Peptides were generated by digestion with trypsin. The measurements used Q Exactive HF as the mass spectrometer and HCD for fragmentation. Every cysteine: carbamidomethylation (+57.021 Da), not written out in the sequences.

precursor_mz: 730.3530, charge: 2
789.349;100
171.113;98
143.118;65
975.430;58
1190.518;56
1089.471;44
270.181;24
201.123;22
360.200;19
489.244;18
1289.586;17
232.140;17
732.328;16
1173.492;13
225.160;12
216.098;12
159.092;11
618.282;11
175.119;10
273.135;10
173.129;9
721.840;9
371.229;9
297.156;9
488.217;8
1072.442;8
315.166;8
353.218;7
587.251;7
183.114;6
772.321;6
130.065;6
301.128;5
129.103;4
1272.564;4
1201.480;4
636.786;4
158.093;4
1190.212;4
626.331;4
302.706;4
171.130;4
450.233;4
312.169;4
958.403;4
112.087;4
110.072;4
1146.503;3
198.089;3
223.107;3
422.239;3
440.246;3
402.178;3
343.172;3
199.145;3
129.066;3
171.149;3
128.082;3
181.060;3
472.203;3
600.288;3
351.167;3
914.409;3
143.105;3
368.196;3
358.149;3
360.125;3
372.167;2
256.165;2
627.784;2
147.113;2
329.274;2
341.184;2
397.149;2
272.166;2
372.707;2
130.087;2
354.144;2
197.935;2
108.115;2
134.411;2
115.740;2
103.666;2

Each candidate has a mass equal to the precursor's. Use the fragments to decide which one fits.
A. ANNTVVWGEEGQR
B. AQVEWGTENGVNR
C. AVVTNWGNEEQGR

C fits best. Number of matched b and y ions: 4 for A, 1 for B and 15 for C.

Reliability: 99%
Assigned peaks: 112.087 [immonium R-NH3], 143.118 [a2+], 158.093 [y1-NH3+], 159.092 [immonium W], 171.113 [b2+], 171.149 [internal VV-CO], 173.129 [internal VT-CO], 175.119 [y1+], 183.114 [internal VT-H2O], 198.089 [internal TN-H2O], 199.145 [internal VV], 201.123 [internal VT], 216.098 [internal TN], 232.140 [y2+], 270.181 [b3+], 273.135 [internal NW-CO], 297.156 [internal VTN-H2O], 301.128 [internal NW], 315.166 [internal VTN], 343.172 [y3-NH3+], 353.218 [b4-H2O+], 358.149 [internal NWG], 360.200 [y3+], 371.229 [b4+], 402.178 [internal TNW], 488.217 [y8++], 489.244 [y4+], 587.251 [y10-NH3++], 618.282 [y5+], 636.786 [y11-NH3++], 721.840 [parent-NH3++], 732.328 [y6+], 772.321 [y7-NH3+], 789.349 [y7+], 958.403 [y8-NH3+], 975.430 [y8+], 1072.442 [y9-NH3+], 1089.471 [y9+], 1173.492 [y10-NH3+], 1190.518 [y10+], 1272.564 [y11-NH3+], 1289.586 [y11+]